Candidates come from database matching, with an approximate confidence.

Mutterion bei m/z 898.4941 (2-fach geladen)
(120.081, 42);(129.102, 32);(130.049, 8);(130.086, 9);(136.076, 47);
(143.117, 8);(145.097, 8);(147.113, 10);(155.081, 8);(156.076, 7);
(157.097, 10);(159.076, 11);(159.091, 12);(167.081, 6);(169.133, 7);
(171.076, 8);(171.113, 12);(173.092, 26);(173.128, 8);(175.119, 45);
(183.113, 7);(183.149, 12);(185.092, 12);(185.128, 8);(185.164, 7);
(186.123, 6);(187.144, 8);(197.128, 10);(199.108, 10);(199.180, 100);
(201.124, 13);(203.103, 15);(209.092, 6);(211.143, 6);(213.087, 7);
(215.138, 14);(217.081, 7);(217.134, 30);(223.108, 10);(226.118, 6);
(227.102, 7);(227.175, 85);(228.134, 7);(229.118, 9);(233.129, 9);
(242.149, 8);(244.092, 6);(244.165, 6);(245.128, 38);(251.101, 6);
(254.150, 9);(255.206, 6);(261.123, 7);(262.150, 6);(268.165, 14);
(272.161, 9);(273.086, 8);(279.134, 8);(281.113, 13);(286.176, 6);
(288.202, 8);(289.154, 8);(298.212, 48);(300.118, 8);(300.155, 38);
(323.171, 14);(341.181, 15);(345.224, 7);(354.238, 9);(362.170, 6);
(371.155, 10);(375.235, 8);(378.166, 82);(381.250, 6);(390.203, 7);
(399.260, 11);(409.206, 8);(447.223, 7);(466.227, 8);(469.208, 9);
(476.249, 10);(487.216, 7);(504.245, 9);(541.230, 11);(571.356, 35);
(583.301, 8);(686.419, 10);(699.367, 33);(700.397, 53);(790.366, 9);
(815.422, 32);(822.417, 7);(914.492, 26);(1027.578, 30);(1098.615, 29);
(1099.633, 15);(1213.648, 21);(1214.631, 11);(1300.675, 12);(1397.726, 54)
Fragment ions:
y1: 175.119
y2: 288.202
y3: 375.235
y5: 571.356
y6: 700.397
y7: 815.422
y8: 914.492
y9: 1027.578
y10: 1098.615
y11: 1213.648
y12: 1300.675
y13: 1397.726
y13++: 699.367
b2: 227.175
b3: 298.212
b4: 399.260
b4-H2O: 381.250
a2: 199.180
internal IAT-H2O: 268.165
internal IAT: 286.176
internal PSN[Deamidated]: 300.118
internal N[Deamidated]AL: 300.155
internal PSN[Deamidated]A: 371.155
Best candidate: LIATPSN[Deamidated]ALVDEPVSIR
Assignment confidence: very strong, 99%
Other candidates: nothing close
PTMs: deamidation on N7
Chemical formula: C79H134N20O27
Calculated mass: 1794.9727 Da
Error: +0.5 ppm
Intensity explained: 44%
Backbone bonds with an ion: 14 of 16
Precursor neutral mass: 1794.974 Da
Order taken from the database: P13-V14

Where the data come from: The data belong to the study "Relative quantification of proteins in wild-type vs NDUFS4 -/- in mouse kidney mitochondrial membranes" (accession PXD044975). Organism: Mus musculus. Experimental condition: material: kidney mitochondrial membranes; genotype: Ndufs4 knockout (-/-); health: Leigh syndrome model; time: age 4-5 weeks. The sample was digested using trypsin. Precursors were fragmented using HCD; instrument: Q Exactive HF.